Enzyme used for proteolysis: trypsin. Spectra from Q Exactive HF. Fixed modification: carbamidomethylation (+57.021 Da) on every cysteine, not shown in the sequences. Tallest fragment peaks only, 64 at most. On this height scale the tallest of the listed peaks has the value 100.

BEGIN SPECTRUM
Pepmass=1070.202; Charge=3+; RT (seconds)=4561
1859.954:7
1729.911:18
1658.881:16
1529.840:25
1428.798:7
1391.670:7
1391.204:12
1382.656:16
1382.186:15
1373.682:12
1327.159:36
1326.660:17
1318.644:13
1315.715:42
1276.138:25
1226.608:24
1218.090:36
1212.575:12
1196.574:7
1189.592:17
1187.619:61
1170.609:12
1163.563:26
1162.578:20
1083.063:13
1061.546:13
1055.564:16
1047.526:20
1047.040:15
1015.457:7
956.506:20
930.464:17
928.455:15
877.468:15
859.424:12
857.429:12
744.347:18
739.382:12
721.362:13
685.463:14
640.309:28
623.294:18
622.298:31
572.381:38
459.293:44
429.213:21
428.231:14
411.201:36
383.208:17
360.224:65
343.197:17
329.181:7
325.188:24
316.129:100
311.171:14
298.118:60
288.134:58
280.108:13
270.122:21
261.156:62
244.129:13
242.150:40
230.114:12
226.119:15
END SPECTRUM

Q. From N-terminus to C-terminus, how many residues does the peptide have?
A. 28 residues.

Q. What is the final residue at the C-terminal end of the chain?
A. Residue: lysine (K).

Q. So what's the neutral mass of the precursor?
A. 3207.584 Da, where the mass equals 3 times (m/z − 1.00728).

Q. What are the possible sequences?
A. EWLQTVQCASFEAETIKGCNGNILVVNK (confident)

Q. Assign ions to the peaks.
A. 261.156: y2 | 360.224: y3 | 459.293: y4 | 572.381: y5 | 685.463: y6 | 1187.619: y11 | 1315.715: y12 | 1428.798: y13 | 1529.840: y14 | 1658.881: y15 | 1047.040: y19++ | 1162.578: y21++ | 1226.608: y22++ | 1276.138: y23++ | 1326.660: y24++ | 316.129: b2 | 429.213: b3 | 244.129: y2-NH3 | 343.197: y3-NH3 | 1218.090: y22-NH3++ | 1382.186: y25-NH3++ | 298.118: b2-H2O | 411.201: b3-H2O | 640.309: b5-H2O | 739.382: b6-H2O | 288.134: a2 | 230.114: int QT | 242.150: int LQ | 311.171: int QTV-H2O | 329.181: int QTV | 428.231: int WLQ | 1327.159: y24++ 13C

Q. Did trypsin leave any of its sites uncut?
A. No cut occurred after K17, so the count is 1.

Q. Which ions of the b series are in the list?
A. b2 and b3.

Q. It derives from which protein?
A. FAS1 domain-containing protein (DPMN_084567, A0A9D3YET0), residues 603 to 630 (shared; other genes: 2).